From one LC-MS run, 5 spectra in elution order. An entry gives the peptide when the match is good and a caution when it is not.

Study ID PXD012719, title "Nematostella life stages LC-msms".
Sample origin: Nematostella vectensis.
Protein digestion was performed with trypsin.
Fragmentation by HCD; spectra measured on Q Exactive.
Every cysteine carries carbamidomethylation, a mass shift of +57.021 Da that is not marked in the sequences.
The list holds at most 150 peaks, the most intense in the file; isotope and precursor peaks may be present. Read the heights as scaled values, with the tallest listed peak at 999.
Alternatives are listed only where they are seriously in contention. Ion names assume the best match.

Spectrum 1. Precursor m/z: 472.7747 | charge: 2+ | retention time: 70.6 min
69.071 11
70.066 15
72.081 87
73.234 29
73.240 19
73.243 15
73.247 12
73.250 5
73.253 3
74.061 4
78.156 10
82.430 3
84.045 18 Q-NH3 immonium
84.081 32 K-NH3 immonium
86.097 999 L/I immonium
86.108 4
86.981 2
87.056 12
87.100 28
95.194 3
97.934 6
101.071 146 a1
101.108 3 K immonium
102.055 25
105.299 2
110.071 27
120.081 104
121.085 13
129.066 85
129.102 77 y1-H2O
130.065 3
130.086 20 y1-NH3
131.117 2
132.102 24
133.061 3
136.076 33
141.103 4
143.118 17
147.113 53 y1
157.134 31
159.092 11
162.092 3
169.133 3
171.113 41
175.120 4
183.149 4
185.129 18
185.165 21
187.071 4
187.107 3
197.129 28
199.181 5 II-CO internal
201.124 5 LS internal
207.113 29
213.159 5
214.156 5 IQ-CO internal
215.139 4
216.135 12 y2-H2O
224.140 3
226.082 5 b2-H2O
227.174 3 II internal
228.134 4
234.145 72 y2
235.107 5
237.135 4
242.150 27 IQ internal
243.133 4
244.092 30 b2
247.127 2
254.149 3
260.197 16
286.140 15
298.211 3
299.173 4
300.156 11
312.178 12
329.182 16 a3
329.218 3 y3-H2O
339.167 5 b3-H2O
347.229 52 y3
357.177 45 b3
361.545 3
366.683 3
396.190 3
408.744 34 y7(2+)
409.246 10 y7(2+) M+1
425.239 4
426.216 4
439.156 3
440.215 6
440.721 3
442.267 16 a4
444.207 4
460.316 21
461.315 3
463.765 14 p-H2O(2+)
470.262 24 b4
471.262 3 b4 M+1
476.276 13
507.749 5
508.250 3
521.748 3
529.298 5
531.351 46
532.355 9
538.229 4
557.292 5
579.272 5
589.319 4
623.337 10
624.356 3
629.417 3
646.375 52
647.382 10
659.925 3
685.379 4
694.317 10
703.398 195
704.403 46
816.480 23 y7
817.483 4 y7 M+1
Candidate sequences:
1) QDIIQLSK (0.90)
Precursor mass error: +1.1 ppm

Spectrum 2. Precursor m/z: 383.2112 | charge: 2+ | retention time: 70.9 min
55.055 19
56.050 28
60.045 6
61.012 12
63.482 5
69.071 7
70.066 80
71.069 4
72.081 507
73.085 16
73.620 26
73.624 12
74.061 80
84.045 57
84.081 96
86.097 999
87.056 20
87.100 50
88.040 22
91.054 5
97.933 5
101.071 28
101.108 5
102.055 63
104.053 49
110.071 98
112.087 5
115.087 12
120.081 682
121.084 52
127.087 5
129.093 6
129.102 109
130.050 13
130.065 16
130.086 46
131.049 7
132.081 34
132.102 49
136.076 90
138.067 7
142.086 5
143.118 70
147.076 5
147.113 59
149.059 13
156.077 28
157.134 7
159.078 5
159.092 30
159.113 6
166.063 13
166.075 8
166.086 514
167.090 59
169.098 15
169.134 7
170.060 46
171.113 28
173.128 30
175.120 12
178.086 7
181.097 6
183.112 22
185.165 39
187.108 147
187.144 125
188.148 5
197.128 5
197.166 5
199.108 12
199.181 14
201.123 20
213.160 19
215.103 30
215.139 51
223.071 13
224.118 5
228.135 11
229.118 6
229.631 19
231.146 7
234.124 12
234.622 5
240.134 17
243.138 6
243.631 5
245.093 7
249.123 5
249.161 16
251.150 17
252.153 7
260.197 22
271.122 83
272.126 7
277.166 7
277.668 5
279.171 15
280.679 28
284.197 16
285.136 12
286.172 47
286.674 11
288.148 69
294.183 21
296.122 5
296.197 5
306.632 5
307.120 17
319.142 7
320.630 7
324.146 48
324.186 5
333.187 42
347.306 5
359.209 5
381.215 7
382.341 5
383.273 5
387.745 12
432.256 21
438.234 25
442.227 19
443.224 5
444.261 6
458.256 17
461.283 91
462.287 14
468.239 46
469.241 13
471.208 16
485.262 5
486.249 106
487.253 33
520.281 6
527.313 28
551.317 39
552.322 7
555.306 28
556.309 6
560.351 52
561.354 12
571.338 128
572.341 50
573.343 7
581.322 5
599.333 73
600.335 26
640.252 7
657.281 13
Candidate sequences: no confident match

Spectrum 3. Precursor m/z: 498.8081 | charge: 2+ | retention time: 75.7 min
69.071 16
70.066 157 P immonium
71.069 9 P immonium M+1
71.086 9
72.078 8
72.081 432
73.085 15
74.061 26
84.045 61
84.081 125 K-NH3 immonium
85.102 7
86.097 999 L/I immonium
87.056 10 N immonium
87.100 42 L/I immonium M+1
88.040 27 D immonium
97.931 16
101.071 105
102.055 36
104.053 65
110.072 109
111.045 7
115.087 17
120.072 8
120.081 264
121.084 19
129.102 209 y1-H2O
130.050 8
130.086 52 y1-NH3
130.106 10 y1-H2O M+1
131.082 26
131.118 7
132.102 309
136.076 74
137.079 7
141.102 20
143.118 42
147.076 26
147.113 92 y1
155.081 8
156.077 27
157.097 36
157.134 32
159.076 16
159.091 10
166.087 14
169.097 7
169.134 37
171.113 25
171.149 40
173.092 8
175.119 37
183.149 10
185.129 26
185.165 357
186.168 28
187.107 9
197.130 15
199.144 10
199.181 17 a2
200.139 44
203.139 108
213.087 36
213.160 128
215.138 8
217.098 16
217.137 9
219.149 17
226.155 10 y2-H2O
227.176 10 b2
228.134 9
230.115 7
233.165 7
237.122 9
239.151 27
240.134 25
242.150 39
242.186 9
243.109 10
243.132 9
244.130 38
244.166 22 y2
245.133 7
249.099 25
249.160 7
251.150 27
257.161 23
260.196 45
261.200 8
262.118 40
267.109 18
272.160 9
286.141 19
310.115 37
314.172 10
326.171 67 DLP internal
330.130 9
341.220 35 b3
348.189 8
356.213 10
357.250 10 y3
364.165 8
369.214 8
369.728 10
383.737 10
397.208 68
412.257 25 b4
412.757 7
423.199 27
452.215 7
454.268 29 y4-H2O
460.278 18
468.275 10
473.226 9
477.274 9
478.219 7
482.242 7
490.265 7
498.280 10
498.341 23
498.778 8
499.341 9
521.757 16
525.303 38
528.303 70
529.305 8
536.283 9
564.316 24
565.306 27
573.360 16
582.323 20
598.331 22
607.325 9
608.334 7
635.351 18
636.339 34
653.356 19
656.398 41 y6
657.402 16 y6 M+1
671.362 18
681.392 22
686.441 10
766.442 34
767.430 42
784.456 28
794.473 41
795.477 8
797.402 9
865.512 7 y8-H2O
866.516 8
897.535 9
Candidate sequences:
1) IINAIDLPK (0.65)

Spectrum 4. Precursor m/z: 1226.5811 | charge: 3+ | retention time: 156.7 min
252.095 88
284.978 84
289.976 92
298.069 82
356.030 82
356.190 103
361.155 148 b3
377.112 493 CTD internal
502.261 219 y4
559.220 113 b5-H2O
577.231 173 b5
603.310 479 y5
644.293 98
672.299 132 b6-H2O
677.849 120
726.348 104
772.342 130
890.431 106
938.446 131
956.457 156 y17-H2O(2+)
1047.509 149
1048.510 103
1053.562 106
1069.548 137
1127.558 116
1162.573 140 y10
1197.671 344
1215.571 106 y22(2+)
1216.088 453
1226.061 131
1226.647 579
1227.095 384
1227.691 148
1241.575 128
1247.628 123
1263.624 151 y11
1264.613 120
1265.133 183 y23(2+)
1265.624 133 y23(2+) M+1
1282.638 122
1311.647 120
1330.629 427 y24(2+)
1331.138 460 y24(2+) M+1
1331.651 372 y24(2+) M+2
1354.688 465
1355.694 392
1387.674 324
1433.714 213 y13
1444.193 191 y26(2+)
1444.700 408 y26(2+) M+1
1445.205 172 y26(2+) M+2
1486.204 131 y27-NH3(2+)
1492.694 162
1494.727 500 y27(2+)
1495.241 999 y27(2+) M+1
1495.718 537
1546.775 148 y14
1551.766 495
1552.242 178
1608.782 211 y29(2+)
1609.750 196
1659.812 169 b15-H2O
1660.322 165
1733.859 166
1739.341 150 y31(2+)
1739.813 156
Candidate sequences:
1) TVCTDITNLMVNMLAADHMLAVTDETTITPETR (0.90)
Precursor mass error: -6.6 ppm

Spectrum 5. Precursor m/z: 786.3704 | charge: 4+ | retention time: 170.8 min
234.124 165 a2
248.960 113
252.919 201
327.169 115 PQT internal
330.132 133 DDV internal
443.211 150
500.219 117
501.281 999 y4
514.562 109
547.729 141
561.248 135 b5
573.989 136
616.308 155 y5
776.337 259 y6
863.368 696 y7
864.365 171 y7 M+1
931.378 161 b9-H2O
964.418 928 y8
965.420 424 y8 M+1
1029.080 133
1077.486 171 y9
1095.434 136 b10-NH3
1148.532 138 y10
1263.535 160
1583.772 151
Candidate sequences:
1) NFNNASAETYLVIDDVIDAITSCDPQTR (0.90)
Precursor mass error: -1.1 ppm